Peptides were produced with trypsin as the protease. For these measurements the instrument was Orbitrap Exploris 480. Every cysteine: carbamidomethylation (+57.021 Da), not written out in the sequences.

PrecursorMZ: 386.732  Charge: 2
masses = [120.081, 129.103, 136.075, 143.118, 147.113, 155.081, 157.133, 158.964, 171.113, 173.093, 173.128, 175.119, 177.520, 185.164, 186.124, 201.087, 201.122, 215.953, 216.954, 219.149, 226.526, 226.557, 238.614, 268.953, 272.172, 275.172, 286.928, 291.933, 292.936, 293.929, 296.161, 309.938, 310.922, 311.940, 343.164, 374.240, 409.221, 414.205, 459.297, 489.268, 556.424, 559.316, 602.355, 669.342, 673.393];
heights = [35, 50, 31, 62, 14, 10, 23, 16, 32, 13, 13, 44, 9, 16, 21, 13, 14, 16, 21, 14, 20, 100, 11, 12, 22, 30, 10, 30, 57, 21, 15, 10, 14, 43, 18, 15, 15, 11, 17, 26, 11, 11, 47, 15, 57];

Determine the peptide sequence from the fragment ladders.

In neutral form, the 2+ precursor at m/z 386.732 has a mass of 771.449 Da.

y ladder from the C-terminus, baseline water + proton = 19.018:
y1 147.113: +128.095 = K
y3 374.240: +227.127 = perhaps A + R, or L/I + N, or Q + V (order unknown)
y4 489.268: +115.028 = D
y5 602.355: +113.087 = L/I
y6 673.393: +71.038 = A
The gap from the last y ion to the whole peptide (MH+) is 99.06, which corresponds to V

Together the steps give VALD{227.127}K, with each open stretch written as its mass. Each L may be isoleucine.

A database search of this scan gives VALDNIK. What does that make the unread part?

NI weighs 227.127, for the gap of 227.127.
Total: 771.449 Da calculated, 771.449 Da from the precursor.

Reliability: highly likely
Labelled peaks:
129.10 → y1-18
143.12 → a2
147.11 → y1
171.11 → b2
343.16 → internal LDN
374.24 → y3
489.27 → y4
602.36 → y5
673.39 → y6